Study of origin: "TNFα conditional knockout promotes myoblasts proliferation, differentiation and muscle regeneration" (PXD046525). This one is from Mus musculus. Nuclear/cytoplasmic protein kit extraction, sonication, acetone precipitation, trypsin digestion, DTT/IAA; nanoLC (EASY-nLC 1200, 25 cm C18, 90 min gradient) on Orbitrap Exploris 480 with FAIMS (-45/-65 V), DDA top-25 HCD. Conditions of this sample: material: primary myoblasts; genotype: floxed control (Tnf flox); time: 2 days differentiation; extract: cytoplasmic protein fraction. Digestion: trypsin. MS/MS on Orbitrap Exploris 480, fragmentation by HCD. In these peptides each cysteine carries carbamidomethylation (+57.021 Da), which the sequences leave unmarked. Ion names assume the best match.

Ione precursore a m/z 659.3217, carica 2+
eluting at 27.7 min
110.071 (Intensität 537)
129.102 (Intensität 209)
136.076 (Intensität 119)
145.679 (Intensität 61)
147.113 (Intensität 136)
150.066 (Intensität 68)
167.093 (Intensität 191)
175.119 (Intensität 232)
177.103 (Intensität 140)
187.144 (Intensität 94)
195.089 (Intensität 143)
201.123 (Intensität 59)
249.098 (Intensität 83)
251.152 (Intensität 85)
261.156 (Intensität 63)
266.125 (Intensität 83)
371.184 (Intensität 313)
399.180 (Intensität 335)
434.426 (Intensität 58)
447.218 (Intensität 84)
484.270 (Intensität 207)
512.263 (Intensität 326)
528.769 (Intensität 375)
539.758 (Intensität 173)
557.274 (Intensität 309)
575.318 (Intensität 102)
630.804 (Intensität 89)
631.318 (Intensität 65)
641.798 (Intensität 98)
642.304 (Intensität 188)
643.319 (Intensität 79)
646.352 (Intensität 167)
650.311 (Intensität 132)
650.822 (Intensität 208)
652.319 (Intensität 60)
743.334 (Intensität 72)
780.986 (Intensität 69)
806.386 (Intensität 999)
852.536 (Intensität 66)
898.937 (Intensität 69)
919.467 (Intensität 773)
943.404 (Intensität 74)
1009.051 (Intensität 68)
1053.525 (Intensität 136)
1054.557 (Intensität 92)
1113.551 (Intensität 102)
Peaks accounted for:
ion	m/z
y1 +R	175.119
y5	575.318
y6 +A	646.352
y7 +C	806.386
y8 +L	919.467
y9++ +H	528.769
y10 +G	1113.551
y10++	557.274
y11++ +F	630.804
b4	399.180
b5 +L	512.263
b7 +CA	743.334
b9 +AE	943.404
a2	177.103
a4	371.184
a5	484.270
p-H2O++	650.311
int GH-CO	167.093
int GH	195.089
int VT	201.123
int HL	251.152
immonium H	110.071
Call: GFGHLCAAEVTR (prob. 99%)
Mods: only the fixed ones
Precursor error: -0.5 ppm
Matched intensity: 70%
Bonds covered: 9 of 11
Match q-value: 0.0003
Source protein: StAR-related lipid transfer protein 13 (Stard13, Q923Q2)
Location: 1085-1096
Taxon: Mus musculus